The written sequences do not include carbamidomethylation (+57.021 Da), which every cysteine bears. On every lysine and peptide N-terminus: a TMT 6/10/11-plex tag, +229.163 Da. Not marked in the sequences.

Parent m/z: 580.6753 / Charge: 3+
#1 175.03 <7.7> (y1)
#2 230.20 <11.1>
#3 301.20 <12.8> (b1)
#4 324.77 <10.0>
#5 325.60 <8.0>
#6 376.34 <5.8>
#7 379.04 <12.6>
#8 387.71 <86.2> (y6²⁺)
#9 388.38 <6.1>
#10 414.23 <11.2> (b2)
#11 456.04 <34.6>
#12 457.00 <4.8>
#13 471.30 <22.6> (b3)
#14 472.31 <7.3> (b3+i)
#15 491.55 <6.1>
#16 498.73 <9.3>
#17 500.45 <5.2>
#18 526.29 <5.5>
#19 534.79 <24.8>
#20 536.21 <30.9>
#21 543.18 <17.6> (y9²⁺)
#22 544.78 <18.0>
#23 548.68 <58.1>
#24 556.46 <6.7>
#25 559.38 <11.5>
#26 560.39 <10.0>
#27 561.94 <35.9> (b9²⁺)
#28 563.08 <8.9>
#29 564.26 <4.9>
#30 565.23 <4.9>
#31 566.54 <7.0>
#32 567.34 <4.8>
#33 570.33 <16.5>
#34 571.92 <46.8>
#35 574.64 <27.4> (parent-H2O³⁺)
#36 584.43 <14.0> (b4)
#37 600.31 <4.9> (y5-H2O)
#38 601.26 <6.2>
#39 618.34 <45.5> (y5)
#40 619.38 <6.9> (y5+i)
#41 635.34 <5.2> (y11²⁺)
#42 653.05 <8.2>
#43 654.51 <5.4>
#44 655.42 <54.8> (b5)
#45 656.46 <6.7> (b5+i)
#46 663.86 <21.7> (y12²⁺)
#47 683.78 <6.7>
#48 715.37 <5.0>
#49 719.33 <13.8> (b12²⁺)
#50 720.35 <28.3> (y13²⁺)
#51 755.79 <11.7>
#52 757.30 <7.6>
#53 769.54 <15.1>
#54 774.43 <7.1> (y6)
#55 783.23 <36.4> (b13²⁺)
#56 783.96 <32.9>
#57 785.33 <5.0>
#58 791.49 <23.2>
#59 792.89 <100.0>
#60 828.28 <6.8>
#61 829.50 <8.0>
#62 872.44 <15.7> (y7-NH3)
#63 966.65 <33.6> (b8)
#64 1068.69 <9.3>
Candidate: ALGLAPVN[+0.9840]RPFAQR
Estimated confidence: 0.99
Modifications: deamidation on N8
Intensity explained: 46%
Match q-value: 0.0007
Taxon: Paratrimastix pyriformis
Precursor neutral mass: 1739.004 Da
Order not shown by the fragments: P6-N8, P10-A12

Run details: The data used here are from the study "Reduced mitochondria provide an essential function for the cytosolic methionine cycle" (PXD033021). The sample was taken from Paratrimastix pyriformis. Conditions of this sample: material: cells; tmt channels: differential centrifugation subcellular fractions (LOPIT). The digestion used trypsin. Acquisition details: instrument Orbitrap Fusion, fragmentation CID. MS2 resolution: low (0.5 m/z tolerance).